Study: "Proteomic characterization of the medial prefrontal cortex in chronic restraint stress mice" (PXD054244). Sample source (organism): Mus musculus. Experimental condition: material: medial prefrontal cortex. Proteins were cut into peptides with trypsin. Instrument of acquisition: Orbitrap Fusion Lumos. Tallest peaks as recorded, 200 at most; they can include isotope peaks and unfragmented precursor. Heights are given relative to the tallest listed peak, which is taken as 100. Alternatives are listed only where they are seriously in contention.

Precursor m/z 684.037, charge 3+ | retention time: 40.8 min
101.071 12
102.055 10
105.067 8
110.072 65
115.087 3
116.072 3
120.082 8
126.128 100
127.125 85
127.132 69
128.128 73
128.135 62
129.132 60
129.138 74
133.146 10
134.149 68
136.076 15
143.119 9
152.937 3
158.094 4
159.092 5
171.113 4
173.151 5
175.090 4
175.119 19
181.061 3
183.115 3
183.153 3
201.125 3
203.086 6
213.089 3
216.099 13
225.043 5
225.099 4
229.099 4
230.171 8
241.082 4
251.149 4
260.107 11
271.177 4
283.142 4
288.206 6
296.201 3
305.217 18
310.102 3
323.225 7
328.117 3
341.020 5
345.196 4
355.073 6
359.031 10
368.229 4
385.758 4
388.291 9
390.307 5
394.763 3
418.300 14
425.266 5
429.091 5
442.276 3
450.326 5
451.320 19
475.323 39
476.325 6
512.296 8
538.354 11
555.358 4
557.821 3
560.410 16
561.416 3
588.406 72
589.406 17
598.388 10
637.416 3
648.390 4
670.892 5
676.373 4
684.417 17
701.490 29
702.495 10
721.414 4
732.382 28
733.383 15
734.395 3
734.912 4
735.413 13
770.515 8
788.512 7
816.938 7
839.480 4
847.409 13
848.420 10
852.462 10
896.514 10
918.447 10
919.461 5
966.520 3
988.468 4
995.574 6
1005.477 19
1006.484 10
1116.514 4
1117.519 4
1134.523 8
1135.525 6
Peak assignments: 175.119 (y1), 288.206 (y2), 425.266 (y3), 512.296 (y4), 732.382 (y6), 847.409 (y7), 918.447 (y8), 1005.477 (y9), 1134.523 (y10), 418.300 (b1), 475.323 (b2), 588.406 (b3), 701.490 (b4), 158.094 (y1-NH3), 271.177 (y2-NH3), 1116.514 (y10-H2O), 770.515 (b5-H2O), 390.307 (a1), 560.410 (a3), 143.119 (internal-GL-CO), 171.113 (internal-GL), 183.115 (internal-LS-H2O), 201.125 (internal-LS), 216.099 (internal-SQ), 225.099 (internal-SH), 251.149 (internal-HL), 101.071 (imm Q), 102.055 (imm E), 110.072 (imm H), 136.076 (imm Y), 305.217 (whole tag), 126.128 (tag reporter), 127.125 (tag reporter), 127.132 (tag reporter), 128.128 (tag reporter), 128.135 (tag reporter), 129.132 (tag reporter), 129.138 (tag reporter), 133.146 (tag reporter), 134.149 (tag reporter), 476.325 (b2+i), 561.416 (a3+i), 589.406 (b3+i), 702.495 (b4+i), 733.383 (y6+i), 1006.484 (y9+i), 1117.519 (y10-H2O+i), 1135.525 (y10+i)
Candidates:
  [TMTpro]-LGLLSQESADGYSHLR: 99%
Modifications: a TMTpro tag on the N-terminus
Elemental formula: C83[13C]7H145N23[15N]2O29
Species: Mus musculus